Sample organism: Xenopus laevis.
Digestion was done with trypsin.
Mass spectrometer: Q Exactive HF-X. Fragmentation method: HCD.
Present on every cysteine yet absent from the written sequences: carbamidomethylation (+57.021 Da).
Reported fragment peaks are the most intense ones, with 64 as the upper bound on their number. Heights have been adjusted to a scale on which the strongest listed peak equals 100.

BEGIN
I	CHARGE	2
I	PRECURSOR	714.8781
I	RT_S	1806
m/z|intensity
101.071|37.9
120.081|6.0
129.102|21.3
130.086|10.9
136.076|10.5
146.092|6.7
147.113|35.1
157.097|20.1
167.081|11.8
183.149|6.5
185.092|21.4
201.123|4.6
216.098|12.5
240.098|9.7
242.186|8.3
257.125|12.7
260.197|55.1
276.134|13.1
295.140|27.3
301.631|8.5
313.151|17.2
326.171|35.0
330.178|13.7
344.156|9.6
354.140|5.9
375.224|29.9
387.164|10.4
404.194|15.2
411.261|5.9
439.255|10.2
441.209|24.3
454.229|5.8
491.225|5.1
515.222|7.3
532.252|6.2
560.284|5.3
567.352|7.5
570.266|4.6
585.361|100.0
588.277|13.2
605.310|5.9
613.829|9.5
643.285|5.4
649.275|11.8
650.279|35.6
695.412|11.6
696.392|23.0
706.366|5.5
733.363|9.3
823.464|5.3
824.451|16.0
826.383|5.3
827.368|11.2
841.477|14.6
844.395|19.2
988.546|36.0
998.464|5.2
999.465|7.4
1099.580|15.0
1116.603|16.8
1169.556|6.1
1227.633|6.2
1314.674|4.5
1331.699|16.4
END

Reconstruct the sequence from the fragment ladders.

The neutral mass calculated from the precursor m/z 714.8781 and charge 2+ is 1427.742 Da.

y series | from C-terminus | start H2O + H+ (19.018):
y1 147.113: +128.095 = K
y2 260.197: +113.084 = L/I
y3 375.224: +115.027 = D
y5 585.361: +210.137 = possibly L/I + P (order not shown)
y7 841.477: +256.116 = a mass that would fit Q + Q
y8 988.546: +147.069 = F
y9 1116.603: +128.057 = Q
y11 1331.699: +215.096 = possibly N + T, or Q + S (order not shown)
Last y -> MH+ (whole peptide): 97.05 = P

b series (read from the N-terminus; start 1.007, a proton):
b2 185.092: +184.085 = possibly P + S (order not shown)
b3 313.151: +128.059 = Q
b4 441.209: +128.058 = Q
b5 588.277: +147.068 = F
b7 844.395: +256.118 = a mass that would fit Q + Q
b(n) 1169.556: +325.161 = unidentified residues
Subtract the last b ion from the whole peptide (MH+, less water): 241.18 = possibly K + L/I (order not shown)

b 185.092 plus y 1331.699 differs from the neutral mass plus two protons by 87.03 = S

Reading, N- to C-terminus: PSQQF[256.118 Da][210.137 Da]DLK (unresolved stretches are given as masses). I and L are not distinguished.

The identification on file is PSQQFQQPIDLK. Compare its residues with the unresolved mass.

The gap of 256.118 is QQ, calculated 256.117.
The gap of 210.137 is PI, calculated 210.137.
Total: 1427.741 Da calculated, 1427.742 Da from the precursor.

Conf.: very high, 99%
Fragment ions:
| m/z | ion |
|---|---|
| 147.113 | y1 |
| 260.197 | y2 |
| 375.224 | y3 |
| 585.361 | y5 |
| 841.477 | y7 |
| 988.546 | y8 |
| 1116.603 | y9 |
| 1331.699 | y11 |
| 185.092 | b2 |
| 313.151 | b3 |
| 441.209 | b4 |
| 588.277 | b5 |
| 844.395 | b7 |
| 1169.556 | b10 |
| 129.102 | y1-H2O |
| 130.086 | y1-NH3 |
| 242.186 | y2-H2O |
| 567.352 | y5-H2O |
| 695.412 | y6-H2O |
| 696.392 | y6-NH3 |
| 823.464 | y7-H2O |
| 824.451 | y7-NH3 |
| 1099.580 | y9-NH3 |
| 1227.633 | y10-NH3 |
| 613.829 | y10-H2O++ |
| 1314.674 | y11-NH3 |
| 167.081 | b2-H2O |
| 295.140 | b3-H2O |
| 570.266 | b5-H2O |
| 826.383 | b7-H2O |
| 827.368 | b7-NH3 |
| 157.097 | a2 |
| 560.284 | a5 |
| 706.366 | prec-NH3++ |
| 216.098 | internal-SQ |
| 257.125 | internal-QQ |
| 276.134 | internal-QF |
| 326.171 | internal-PID |
| 344.156 | internal-SQQ |
| 404.194 | internal-QQF |
| 439.255 | internal-PIDL |
| 454.229 | internal-QPID |
| 491.225 | internal-SQQF |
| 532.252 | internal-QQFQ |
| 101.071 | Imm-Q |
| 120.081 | Imm-F |